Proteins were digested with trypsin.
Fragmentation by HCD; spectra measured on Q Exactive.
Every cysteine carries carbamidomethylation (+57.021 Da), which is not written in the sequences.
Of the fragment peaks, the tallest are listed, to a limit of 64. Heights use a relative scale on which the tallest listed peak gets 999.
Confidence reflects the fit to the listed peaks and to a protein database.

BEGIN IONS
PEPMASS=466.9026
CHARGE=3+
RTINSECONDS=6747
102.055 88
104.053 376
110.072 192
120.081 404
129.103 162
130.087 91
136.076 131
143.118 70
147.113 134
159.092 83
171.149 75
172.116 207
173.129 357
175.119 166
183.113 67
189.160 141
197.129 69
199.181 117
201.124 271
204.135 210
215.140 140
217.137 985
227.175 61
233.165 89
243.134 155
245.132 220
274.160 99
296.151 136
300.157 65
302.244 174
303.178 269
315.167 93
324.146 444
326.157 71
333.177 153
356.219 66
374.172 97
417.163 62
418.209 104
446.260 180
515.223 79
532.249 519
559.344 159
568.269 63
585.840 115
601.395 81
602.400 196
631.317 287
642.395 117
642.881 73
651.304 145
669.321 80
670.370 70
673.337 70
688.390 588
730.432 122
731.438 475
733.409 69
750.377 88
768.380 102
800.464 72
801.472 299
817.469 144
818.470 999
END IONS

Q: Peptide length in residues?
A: It has 12 residues.

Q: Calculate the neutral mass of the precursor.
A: Evaluating 3 × (m/z − 1.00728) gives 1397.686 Da.

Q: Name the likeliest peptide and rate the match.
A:
- HWPFTVVNDAGR (prob. 0.99)

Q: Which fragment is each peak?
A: [(110.072, "imm(H)"), (120.081, "imm(F)"), (159.092, "imm(W)"), (175.119, "y1"), (296.151, "a2"), (303.178, "y3"), (324.146, "b2"), (326.157, "b5-18^2+"), (418.209, "y4"), (515.223, "y5-17"), (532.249, "y5"), (568.269, "b4"), (631.317, "y6"), (651.304, "b5-18"), (669.321, "b5"), (750.377, "b6-18"), (768.380, "b6")]